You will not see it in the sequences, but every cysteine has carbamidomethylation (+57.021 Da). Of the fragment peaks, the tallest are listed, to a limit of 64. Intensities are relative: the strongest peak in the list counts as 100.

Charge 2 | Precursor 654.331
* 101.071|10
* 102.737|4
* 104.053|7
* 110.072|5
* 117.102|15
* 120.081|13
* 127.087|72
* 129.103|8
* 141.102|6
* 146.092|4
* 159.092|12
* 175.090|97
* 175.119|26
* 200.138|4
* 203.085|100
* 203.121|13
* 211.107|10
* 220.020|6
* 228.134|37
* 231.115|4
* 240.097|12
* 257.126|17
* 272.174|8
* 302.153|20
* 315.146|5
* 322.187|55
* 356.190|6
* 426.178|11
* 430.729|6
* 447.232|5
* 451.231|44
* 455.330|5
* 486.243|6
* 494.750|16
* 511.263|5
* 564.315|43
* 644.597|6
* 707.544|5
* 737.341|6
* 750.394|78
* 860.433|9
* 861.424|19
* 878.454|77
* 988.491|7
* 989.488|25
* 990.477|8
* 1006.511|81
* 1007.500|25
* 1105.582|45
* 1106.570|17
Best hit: AMVQQWLEFR - 99%
Elemental formula: C60H90N16O15S; Theoretical neutral mass: 1306.6492 Da; Intensity explained: 76%; Source protein: Eukaryotic translation elongation factor 1 epsilon-1 (Eef1e1, Q9D1M4); Protein positions: 69-78
Assigned peaks:
| m/z | ion |
|---|---|
| 203.085 | b2 |
| 175.090 | a2 |
| 1006.511 | y7 |
| 750.394 | y5 |
| 878.454 | y6 |
| 322.187 | y2 |
| 1105.582 | y8 |
| 451.231 | y3 |
| 564.315 | y4 |
| 228.134 | internal VQ |
| 175.119 | y1 |
| 989.488 | y7-NH3 |
| 302.153 | b3 |
| 861.424 | y6-NH3 |
| 257.126 | internal QQ |
| 494.750 | y7-H2O^2 |
| 120.081 | immonium F |
| 203.121 | internal MV-CO |
| 159.092 | immonium W |
| 101.071 | immonium Q |
| 104.053 | immonium M |
| 430.729 | y6-H2O^2 |
| 315.146 | internal QW |
| 231.115 | internal MV |
| 200.138 | internal VQ-CO |

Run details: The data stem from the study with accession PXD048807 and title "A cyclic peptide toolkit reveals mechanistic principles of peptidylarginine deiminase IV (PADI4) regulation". The sample was prepared from Mus musculus. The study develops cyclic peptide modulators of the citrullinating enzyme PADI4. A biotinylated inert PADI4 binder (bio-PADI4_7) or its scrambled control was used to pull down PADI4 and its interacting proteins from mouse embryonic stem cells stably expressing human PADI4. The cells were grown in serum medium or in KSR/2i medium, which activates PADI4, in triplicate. The protease here was trypsin. The instrument was Q Exactive, and the fragmentation method was HCD.